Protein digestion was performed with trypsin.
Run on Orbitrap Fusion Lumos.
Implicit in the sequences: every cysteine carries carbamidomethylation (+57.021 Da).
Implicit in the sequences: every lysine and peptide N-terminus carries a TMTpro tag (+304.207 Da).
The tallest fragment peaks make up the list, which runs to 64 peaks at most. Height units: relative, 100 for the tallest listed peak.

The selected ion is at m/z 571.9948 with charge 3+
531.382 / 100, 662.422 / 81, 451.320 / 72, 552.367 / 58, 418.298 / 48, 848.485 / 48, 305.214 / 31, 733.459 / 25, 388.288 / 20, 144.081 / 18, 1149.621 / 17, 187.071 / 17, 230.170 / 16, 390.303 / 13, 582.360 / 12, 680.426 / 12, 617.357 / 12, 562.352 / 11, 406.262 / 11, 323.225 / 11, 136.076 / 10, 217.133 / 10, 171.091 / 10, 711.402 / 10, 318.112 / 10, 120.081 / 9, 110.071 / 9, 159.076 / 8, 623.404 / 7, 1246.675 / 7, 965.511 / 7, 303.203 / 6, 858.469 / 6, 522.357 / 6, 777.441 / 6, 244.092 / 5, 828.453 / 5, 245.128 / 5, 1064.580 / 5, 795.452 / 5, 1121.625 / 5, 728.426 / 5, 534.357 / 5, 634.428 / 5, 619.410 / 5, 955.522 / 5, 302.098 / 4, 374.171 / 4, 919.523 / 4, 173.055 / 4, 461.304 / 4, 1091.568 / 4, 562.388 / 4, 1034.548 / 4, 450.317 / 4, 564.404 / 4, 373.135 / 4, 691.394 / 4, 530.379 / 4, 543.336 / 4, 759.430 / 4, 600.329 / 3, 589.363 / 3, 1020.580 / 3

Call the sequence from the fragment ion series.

The precursor at m/z 571.9948 with charge 3+ has a neutral mass of 1712.963 Da.

y-ion series, C-terminus onward, starting at 19.018 (water plus a proton):
y1 451.320: +432.302 = K(+304.21)
y2 552.367: +101.047 = T
y3 623.404: +71.037 = A
y4 680.426: +57.022 = G
y5 795.452: +115.026 = D
What is left from the last y ion to MH+: 918.52 = unidentified residues

Reading the b ions from the N-terminus, with a proton (1.007) as the start:
b1 418.298: +417.291 = L/I with the terminal +304.21
b2 531.382: +113.084 = L/I
b3 662.422: +131.040 = M
b4 733.459: +71.037 = A
b5 848.485: +115.026 = D
b6 919.523: +71.038 = A
b7 1034.548: +115.025 = D
b8 1091.568: +57.020 = G
(MH+ - H2O) less the final b ion: 604.39 = unidentified residues

Record: peptide ILMADADGATK, matched; mass 1712.963 Da, calculated. The masses do not tell L from I, so that choice is not read from the ladders.

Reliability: confident, 99%
Fragment annotation: 451.32 [y1] | 552.37 [y2] | 623.40 [y3] | 680.43 [y4] | 795.45 [y5] | 418.30 [b1] | 531.38 [b2] | 662.42 [b3] | 733.46 [b4] | 848.49 [b5] | 919.52 [b6] | 1034.55 [b7] | 1091.57 [b8] | 534.36 [y2-18] | 303.20 [y3-18^2] | 777.44 [y5-18] | 390.30 [a1] | 634.43 [a3] | 159.08 [int(AD-28)] | 173.06 [int(DG)] | 187.07 [int(AD)] | 244.09 [int(ADG)] | 302.10 [int(DAD)] | 318.11 [int(MAD)] | 373.14 [int(ADAD)] | 305.21 [cleaved tag]